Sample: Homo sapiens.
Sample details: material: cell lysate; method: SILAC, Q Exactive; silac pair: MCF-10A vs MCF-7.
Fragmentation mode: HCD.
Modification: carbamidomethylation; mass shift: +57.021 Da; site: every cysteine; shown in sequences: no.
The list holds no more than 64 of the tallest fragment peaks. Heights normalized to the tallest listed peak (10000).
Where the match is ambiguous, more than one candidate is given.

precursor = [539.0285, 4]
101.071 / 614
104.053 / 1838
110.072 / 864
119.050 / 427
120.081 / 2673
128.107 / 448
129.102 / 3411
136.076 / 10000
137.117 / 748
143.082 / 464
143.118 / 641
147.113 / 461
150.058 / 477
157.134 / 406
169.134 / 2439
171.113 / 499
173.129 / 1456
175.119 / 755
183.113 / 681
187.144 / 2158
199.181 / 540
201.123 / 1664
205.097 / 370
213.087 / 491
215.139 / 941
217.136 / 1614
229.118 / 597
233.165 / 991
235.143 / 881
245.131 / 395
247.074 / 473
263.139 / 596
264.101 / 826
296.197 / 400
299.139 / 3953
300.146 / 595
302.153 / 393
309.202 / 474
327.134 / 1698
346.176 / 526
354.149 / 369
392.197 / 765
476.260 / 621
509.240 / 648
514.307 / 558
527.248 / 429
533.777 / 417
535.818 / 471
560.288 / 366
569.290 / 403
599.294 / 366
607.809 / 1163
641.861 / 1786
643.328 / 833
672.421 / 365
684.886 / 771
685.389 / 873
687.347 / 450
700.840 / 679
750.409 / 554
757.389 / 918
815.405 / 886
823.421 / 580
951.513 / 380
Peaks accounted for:
  150.058 y1 +M
  264.101 y2 +N
  392.197 y3 +K
  607.809 y10 2+
  643.328 y11 2+ +A
  700.840 y12 2+ +D
  757.389 y13 2+ +I
  327.134 b2 +YY
  527.248 b4 +VT
  247.074 y2-NH3
  599.294 y10-NH3 2+
  509.240 b4-H2O
  299.139 a2
  173.129 VT-CO internal
  183.113 VT-H2O internal
  187.144 TI-CO internal
  201.123 VT internal
  215.139 TI internal
  229.118 ID internal
  235.143 YV-CO internal
  263.139 YV internal
  104.053 imm(M)
  110.072 imm(H)
  120.081 imm(F)
  136.076 imm(Y)
Rank 1: YYVTIIDAPGHRDFIKNM
Chance of being right: 0.99
Formula: C99H149N25O27S
Explained intensity: 57%
Bond coverage: 9 of 17
Observed mass: 2152.085 Da